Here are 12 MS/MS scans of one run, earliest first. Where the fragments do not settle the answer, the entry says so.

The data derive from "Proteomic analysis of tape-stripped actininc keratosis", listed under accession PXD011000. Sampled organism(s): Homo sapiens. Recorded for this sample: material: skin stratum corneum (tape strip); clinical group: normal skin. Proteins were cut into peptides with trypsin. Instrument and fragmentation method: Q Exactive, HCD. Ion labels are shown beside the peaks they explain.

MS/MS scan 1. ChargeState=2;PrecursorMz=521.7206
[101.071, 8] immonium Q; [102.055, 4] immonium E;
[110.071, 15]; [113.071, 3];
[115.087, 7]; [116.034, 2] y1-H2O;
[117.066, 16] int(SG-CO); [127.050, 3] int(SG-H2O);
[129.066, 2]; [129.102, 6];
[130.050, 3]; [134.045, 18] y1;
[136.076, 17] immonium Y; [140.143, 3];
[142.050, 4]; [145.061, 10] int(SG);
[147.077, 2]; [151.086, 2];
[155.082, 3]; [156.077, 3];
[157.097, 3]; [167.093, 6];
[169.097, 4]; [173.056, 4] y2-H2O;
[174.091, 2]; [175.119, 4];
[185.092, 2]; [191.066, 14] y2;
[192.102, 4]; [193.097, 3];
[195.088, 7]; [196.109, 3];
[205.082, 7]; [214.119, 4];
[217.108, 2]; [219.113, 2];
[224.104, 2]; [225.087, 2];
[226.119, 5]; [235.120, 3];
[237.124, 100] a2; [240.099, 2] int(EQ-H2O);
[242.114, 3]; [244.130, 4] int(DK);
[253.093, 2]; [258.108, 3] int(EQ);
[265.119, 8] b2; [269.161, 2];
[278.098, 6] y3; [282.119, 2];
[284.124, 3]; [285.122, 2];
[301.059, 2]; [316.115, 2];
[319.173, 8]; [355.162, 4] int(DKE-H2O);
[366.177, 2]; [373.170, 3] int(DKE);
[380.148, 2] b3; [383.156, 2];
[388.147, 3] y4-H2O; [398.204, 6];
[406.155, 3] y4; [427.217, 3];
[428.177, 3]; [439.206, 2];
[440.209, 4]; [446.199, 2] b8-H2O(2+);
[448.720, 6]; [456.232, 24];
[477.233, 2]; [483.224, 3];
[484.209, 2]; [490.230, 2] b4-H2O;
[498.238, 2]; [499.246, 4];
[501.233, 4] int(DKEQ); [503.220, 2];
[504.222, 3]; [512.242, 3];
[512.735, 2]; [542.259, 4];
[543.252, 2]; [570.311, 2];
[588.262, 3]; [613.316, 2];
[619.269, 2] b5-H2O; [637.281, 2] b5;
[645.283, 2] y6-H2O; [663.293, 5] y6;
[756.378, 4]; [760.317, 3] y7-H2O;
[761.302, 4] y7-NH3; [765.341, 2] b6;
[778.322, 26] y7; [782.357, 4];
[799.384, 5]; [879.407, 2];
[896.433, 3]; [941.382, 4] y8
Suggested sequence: TYDKEQSGD
Confidence: confident
Modified residues: none | Backbone bonds with an ion: 7 of 8 | Protein match: Filaggrin (FLG, P20930) | Protein's organism: Homo sapiens

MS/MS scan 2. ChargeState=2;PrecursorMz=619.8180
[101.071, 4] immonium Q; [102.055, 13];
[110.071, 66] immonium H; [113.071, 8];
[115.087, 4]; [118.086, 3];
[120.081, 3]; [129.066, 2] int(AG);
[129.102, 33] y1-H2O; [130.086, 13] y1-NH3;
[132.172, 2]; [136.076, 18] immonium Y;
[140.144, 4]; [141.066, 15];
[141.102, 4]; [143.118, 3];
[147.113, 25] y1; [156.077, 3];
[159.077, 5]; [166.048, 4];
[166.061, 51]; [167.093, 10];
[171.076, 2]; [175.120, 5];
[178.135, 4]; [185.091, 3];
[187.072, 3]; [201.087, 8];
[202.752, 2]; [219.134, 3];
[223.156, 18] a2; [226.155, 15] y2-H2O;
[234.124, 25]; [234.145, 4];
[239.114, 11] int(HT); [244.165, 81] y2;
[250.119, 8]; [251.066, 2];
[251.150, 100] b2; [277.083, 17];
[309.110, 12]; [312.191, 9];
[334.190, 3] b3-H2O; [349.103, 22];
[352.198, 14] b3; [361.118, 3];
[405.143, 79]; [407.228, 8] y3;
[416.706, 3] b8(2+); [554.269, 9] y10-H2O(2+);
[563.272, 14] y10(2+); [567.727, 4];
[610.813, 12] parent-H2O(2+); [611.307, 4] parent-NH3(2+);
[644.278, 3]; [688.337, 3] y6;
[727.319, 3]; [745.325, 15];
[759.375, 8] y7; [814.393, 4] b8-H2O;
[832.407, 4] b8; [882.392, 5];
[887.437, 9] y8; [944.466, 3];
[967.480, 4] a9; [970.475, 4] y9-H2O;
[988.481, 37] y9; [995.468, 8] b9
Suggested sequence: IHTQAGSHYPK
Confidence: confident
Modified residues: none | Backbone bonds with an ion: 8 of 10 | Protein match: Filaggrin-2 (FLG2, Q5D862) | Protein's organism: Homo sapiens

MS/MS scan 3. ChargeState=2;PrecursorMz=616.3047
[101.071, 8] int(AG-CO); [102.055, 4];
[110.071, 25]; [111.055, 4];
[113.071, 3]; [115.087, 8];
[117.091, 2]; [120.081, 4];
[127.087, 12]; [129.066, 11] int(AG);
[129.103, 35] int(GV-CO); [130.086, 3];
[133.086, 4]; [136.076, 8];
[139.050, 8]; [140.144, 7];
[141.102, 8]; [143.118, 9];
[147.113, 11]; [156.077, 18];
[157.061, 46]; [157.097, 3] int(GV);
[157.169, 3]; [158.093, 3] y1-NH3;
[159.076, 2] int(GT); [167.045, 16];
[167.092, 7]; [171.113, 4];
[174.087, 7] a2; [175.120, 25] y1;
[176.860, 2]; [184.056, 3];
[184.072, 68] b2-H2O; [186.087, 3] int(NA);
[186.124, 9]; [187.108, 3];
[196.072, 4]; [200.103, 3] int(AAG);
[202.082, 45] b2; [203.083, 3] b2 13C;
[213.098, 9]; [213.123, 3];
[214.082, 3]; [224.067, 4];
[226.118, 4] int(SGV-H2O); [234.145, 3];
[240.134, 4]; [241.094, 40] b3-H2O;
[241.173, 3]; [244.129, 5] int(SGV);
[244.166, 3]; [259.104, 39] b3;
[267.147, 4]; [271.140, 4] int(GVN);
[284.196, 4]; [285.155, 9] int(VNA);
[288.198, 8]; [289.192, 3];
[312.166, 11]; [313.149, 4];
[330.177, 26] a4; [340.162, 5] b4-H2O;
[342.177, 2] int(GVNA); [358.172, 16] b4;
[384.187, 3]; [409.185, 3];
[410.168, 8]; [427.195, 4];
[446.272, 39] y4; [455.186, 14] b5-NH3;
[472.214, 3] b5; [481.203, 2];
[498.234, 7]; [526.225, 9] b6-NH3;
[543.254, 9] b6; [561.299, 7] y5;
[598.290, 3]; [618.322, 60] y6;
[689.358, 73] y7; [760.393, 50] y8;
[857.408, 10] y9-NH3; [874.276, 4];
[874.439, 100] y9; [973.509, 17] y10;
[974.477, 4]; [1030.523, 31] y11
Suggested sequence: [+57.0215]-GSGVNAAGDGTIR
Confidence: tentative

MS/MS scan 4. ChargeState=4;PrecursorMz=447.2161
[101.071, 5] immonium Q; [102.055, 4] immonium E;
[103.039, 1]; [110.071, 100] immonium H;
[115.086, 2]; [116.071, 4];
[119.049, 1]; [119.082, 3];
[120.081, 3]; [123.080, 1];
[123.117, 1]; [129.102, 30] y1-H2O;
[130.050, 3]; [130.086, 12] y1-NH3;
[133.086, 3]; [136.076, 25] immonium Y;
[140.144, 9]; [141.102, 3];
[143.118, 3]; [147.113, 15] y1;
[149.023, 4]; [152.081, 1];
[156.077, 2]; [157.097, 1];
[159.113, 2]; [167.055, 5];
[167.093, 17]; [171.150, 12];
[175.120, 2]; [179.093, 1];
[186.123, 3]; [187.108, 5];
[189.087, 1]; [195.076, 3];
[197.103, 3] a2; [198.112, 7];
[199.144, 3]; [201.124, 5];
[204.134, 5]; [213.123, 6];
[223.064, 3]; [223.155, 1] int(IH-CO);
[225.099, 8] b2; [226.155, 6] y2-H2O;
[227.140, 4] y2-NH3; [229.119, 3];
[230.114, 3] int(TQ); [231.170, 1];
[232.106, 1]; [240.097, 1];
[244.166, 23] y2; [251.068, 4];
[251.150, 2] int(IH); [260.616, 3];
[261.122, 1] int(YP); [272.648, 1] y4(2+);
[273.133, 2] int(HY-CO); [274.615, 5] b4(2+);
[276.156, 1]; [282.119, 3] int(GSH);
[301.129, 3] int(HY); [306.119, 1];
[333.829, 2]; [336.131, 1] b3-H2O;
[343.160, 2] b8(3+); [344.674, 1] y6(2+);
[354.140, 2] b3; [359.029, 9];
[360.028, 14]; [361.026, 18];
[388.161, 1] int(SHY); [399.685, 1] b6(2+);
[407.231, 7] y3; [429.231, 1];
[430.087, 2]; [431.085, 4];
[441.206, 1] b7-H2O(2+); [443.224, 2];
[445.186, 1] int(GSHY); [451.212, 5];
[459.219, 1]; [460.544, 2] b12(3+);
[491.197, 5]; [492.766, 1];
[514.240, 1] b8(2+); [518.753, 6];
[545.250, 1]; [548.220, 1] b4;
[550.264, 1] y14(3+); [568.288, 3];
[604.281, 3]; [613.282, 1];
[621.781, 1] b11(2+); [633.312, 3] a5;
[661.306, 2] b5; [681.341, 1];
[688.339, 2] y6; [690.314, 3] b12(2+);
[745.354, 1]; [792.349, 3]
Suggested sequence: HSEH[+57.0215]IHTQAGSHYPK
Confidence: leaning
Alternative assignments: HSEHIH[+57.0215]TQAGSHYPK - doubtful
The peaks do not settle the modification site.

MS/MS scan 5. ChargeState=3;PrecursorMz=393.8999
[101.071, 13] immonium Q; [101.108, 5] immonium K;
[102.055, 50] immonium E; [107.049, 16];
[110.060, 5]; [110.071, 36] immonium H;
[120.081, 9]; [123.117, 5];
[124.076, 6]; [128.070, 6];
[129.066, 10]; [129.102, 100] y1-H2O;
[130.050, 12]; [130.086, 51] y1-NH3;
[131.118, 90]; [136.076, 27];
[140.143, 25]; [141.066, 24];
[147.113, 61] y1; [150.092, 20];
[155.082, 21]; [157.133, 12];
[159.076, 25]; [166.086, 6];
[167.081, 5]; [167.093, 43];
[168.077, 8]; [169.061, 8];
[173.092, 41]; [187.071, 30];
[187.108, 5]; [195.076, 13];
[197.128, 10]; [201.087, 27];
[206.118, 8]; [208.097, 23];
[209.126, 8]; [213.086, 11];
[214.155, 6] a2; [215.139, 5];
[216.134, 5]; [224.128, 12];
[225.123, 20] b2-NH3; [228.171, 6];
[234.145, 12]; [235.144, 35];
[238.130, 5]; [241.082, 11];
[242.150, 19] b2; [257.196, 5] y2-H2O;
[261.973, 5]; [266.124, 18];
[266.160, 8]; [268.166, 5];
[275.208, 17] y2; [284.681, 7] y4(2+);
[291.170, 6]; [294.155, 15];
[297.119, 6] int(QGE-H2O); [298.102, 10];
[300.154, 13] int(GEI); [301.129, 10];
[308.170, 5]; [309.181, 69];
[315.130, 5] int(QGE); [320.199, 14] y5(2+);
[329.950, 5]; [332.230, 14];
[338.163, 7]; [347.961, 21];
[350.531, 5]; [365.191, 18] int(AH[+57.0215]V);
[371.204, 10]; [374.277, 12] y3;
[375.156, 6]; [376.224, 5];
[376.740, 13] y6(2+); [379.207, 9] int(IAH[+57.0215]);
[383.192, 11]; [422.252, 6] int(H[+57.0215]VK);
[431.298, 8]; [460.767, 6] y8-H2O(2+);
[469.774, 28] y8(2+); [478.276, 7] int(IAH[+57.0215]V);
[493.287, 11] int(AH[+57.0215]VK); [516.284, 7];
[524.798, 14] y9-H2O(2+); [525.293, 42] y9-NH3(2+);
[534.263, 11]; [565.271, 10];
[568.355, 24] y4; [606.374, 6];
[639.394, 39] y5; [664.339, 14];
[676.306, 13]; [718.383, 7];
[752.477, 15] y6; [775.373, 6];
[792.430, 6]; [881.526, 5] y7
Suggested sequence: LQGEIAH[+57.0215]VKK
Confidence: leaning

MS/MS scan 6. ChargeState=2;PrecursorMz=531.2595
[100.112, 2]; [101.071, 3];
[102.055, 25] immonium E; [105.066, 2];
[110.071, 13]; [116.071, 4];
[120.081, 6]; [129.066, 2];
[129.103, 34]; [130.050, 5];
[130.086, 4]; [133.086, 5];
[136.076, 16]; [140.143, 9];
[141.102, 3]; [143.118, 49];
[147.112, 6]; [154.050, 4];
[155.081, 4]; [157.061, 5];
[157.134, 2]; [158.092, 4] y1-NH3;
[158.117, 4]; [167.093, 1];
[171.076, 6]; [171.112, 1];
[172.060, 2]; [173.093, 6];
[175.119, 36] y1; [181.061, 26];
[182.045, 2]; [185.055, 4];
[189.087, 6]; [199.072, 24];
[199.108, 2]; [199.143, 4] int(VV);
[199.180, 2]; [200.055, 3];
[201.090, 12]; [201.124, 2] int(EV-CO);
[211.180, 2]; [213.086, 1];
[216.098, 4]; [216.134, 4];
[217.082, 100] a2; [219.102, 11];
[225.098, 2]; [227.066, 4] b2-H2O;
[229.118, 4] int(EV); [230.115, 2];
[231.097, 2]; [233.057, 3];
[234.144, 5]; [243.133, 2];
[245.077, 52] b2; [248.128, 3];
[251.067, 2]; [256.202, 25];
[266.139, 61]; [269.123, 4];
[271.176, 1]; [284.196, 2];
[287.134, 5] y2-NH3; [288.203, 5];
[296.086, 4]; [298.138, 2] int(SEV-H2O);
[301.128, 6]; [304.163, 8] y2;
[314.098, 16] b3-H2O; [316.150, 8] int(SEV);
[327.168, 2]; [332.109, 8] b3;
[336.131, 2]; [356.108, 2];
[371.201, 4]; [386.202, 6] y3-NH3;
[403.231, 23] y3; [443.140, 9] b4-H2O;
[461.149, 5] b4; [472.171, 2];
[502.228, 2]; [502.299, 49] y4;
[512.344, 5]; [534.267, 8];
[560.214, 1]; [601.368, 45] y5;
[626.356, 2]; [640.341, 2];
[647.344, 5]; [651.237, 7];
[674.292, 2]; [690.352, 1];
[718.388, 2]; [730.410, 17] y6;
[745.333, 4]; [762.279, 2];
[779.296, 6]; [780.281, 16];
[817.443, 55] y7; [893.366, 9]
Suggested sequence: DESEVVVER
Confidence: confident
Modified residues: none | Backbone bonds with an ion: 7 of 8 | Protein match: Protein-glutamine gamma-glutamyltransferase E (TGM3, Q08188) | Protein's organism: Homo sapiens

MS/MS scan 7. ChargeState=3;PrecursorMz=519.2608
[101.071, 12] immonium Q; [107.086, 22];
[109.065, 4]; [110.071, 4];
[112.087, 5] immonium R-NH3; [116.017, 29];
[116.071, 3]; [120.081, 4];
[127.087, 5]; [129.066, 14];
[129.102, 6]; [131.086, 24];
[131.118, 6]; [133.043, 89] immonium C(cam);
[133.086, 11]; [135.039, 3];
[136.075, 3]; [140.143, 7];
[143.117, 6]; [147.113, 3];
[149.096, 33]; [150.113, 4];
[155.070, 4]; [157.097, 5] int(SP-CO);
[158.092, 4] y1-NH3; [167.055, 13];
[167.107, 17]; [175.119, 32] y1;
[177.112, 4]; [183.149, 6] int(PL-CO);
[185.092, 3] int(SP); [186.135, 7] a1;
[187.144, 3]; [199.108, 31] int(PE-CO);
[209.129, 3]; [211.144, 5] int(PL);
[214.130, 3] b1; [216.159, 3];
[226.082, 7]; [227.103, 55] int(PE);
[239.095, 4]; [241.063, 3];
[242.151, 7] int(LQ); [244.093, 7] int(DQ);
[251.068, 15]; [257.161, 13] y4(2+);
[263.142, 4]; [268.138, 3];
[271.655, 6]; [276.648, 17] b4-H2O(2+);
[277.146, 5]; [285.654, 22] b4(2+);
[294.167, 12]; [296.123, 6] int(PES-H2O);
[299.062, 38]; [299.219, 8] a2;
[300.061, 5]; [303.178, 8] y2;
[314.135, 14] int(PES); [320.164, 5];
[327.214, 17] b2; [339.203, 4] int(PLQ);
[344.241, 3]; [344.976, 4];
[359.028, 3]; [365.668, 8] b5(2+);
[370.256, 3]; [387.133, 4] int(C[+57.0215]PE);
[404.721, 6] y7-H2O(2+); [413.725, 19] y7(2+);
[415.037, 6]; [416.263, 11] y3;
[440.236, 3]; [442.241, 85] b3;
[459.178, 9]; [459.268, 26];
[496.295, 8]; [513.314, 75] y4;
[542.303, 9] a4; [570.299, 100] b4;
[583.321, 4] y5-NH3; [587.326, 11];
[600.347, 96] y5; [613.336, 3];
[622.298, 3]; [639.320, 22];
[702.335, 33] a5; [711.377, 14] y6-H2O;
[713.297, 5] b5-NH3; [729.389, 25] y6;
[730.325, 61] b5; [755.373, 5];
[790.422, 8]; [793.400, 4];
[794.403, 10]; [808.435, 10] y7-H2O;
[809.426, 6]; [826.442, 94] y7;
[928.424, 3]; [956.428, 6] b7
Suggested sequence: [+57.0215]-RLDQC[+57.0215]PESPLQR
Confidence: fairly confident
Modified residues: carbamidomethylation on the N-terminus and carbamidomethylation on C5 | Backbone bonds with an ion: 11 of 11 | Protein match: Keratinocyte proline-rich protein (KPRP, Q5T749) | Protein's organism: Homo sapiens

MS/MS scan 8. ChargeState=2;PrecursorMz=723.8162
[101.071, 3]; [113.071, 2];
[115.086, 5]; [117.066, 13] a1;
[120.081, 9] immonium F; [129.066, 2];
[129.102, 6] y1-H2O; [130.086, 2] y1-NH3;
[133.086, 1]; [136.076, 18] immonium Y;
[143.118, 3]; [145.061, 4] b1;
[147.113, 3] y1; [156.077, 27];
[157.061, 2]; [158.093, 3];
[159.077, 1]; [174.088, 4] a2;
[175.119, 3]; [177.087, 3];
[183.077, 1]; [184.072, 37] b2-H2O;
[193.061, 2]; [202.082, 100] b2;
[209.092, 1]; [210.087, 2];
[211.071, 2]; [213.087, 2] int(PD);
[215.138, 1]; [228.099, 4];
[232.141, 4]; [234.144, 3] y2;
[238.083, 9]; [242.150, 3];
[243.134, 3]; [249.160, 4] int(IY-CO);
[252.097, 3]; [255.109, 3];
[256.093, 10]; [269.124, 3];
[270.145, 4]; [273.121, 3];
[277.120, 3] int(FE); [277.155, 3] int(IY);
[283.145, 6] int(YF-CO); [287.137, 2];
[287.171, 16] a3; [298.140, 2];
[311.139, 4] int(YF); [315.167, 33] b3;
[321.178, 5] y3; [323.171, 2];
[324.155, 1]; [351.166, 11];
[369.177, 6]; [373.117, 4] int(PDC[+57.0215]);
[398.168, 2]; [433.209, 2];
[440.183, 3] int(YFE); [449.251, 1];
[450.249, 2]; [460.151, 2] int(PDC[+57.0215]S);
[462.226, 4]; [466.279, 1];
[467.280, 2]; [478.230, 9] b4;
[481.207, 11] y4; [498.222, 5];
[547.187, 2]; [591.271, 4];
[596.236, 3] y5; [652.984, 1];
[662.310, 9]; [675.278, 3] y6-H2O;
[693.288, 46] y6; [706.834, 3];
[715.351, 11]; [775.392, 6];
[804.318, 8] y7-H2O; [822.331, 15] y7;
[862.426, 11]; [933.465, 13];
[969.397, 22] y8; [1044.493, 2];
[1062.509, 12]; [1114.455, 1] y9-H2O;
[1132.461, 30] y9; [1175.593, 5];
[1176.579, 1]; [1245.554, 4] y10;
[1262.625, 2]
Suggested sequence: [+57.0215]-SGIYFEPDC[+57.0215]SSK
Confidence: fairly confident
Modified residues: carbamidomethylation on the N-terminus and carbamidomethylation on C9 | Backbone bonds with an ion: 11 of 11 | Protein match: Cathepsin L2 (CTSV, O60911) | Protein's organism: Homo sapiens

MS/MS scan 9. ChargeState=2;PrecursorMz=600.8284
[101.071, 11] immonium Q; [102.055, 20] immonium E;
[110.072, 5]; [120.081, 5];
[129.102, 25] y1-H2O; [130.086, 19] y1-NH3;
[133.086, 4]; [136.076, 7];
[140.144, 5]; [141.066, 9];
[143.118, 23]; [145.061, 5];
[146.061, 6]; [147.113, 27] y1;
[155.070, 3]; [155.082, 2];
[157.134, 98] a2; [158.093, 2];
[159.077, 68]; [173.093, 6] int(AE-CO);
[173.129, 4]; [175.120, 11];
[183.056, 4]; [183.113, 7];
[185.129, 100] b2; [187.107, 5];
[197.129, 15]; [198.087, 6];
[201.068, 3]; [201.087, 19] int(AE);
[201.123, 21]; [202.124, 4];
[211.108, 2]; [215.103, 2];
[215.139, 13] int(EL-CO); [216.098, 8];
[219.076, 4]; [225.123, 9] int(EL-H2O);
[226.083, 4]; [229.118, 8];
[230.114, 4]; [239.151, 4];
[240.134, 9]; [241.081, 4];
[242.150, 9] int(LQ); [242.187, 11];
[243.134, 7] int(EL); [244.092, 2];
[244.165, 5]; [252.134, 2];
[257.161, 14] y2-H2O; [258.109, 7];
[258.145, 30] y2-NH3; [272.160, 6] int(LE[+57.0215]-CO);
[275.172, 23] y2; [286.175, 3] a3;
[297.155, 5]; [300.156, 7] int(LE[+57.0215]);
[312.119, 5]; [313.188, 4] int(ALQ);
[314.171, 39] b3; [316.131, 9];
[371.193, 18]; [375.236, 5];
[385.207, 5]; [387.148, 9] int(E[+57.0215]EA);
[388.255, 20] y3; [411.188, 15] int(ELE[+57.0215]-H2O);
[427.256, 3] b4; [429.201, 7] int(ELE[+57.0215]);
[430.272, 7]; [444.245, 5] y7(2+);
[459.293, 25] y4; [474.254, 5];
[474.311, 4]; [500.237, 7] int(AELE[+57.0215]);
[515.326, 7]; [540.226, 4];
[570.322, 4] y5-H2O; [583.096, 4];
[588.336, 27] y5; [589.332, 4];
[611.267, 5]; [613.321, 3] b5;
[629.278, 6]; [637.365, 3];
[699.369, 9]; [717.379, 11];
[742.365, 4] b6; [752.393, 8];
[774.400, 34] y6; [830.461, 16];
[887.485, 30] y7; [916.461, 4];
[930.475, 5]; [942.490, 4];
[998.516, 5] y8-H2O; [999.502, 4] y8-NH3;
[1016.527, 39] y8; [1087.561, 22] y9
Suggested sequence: LAELE[+57.0215]EALQK
Confidence: tentative
Alternative assignments: LAE[+57.0215]LEEALQK - doubtful
The peaks do not settle the modification site.

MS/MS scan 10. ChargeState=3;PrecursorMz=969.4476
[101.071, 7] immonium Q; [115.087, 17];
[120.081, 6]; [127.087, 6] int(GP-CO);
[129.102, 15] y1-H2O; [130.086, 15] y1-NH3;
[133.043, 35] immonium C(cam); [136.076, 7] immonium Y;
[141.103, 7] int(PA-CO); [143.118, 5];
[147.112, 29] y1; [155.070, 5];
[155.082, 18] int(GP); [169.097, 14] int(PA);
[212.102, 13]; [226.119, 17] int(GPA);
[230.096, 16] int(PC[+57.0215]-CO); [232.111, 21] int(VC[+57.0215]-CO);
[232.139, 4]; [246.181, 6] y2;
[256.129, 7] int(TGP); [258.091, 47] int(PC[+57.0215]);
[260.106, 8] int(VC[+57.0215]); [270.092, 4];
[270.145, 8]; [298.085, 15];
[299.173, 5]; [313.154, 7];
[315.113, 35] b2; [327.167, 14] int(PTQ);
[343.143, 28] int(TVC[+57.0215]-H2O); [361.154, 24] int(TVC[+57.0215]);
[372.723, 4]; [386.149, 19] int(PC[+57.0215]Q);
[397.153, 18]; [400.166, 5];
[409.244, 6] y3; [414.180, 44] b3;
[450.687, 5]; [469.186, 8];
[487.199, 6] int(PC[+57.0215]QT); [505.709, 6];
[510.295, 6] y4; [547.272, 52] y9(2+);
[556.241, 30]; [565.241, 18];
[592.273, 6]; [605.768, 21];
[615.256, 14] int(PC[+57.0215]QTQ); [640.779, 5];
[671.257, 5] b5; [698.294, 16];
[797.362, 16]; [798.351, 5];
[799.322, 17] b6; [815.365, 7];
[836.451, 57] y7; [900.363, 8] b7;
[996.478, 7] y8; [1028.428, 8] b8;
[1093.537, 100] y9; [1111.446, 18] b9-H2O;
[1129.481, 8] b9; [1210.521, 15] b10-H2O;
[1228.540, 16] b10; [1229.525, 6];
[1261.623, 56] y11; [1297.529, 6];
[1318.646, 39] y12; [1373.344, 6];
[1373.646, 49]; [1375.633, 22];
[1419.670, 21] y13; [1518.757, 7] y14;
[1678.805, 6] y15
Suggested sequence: [+57.0215]-C[+57.0215]PVPC[+57.0215]QTQTVC[+57.0215]VTGPAPC[+57.0215]PTQTYVK
Confidence: tentative

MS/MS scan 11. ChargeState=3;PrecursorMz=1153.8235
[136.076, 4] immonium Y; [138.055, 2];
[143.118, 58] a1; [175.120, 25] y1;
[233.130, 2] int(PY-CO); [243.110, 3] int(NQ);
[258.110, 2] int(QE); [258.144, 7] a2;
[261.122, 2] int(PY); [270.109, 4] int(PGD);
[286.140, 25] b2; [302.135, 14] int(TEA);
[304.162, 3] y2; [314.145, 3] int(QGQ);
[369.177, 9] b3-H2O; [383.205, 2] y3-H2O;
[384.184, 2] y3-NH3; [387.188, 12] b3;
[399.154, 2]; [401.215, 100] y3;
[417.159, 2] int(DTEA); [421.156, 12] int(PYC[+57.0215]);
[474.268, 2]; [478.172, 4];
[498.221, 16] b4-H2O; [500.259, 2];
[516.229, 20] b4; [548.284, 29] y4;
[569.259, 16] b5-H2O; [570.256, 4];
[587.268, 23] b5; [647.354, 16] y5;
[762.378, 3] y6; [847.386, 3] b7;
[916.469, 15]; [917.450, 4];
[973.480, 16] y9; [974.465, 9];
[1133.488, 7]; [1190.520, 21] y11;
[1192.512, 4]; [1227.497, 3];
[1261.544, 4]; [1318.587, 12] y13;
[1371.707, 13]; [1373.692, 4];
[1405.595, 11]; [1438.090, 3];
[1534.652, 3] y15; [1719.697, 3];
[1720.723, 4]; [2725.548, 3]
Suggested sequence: [+57.0215]-LDTEAPYC[+57.0215]GPSSYNQGQESGAGC[+57.0215]GPGDVFPER
Confidence: leaning

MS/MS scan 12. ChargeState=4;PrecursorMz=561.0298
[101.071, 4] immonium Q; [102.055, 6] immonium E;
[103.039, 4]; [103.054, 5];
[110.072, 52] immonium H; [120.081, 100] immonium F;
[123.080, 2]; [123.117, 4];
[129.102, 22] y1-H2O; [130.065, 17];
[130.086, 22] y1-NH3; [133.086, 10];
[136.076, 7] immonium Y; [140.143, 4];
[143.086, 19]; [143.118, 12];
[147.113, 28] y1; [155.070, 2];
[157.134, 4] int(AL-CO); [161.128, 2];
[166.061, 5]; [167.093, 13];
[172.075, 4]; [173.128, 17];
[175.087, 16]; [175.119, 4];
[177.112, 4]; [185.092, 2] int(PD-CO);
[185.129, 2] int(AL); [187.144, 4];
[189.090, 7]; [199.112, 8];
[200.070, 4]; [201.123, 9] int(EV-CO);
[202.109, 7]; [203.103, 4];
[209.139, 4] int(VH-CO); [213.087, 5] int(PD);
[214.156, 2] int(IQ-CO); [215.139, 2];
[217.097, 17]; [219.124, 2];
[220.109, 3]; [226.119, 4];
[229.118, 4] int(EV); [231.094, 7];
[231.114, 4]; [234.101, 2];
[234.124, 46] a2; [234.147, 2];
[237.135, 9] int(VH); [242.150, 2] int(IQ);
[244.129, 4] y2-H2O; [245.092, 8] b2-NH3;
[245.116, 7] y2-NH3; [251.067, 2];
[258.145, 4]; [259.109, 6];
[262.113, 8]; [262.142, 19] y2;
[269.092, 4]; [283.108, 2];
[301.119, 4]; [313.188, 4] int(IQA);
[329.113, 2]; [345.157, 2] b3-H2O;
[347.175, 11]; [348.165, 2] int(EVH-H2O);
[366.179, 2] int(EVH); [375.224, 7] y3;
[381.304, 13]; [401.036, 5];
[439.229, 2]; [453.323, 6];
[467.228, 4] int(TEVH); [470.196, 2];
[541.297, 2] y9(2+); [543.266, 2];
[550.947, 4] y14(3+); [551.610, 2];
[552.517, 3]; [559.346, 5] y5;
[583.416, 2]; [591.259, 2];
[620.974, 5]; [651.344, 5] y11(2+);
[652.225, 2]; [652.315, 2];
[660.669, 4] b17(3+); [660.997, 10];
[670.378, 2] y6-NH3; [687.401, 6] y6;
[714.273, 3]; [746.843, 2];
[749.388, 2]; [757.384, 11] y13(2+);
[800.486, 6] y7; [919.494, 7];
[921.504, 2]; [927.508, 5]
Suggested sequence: NFTEVHPDYGSH[+57.0215]IQALLDK
Confidence: leaning